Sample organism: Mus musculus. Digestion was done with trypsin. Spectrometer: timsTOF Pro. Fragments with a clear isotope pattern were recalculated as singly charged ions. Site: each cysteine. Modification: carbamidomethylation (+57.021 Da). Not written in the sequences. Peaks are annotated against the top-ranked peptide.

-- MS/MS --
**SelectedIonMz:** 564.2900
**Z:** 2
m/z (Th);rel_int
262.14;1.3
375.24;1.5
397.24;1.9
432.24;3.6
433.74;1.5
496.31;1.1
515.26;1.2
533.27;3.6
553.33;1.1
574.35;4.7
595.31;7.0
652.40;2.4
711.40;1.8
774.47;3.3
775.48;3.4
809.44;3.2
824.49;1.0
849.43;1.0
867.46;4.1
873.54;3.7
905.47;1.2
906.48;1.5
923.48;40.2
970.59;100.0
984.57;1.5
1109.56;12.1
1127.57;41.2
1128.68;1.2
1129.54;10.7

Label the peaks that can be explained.
parent+ = 1127.57, y8+ = 923.48, y5+ = 595.31, y4+ = 432.24, b5+ = 533.27, y6+ = 809.44, y7++ = 433.74, y2+ = 262.14, b5-H2O+ = 515.26, y8-H2O+ = 905.47, y7-NH3+ = 849.43

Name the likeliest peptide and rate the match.
- GFGGK[+86.0368]YGIDK	90%

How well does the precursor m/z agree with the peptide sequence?
By calculation the m/z is 564.2902, which means an error of -0.4 ppm.